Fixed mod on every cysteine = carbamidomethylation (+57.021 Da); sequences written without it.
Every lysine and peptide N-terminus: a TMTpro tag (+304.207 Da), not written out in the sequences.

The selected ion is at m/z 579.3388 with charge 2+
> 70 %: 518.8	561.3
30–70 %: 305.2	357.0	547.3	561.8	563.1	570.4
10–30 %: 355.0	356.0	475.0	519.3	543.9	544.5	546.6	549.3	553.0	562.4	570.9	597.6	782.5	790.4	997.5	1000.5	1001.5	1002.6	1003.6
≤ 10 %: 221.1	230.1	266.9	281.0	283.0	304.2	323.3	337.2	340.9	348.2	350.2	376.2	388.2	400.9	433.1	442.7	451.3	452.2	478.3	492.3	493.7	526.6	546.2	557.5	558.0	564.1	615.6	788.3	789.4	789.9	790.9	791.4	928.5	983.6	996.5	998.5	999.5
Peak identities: 388.2 -> y4+ | 782.5 -> y8+ | 376.2 -> b1+ +A | 433.1 -> b2+ +G | 983.6 -> b8+ | 348.2 -> a1+
First choice: AGHSLGGVR, probability 0.75
Precursor neutral mass: 1156.663 Da

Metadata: Sample: Streptomyces formicae. Experimental condition: material: whole-cell biomass; medium: SFM agar; time: 5 days growth. Proteins were digested with trypsin. The peptide ions were fragmented by CID; the mass spectrometer was Orbitrap Eclipse. Fragment masses are of low resolution, good to about 0.5 m/z.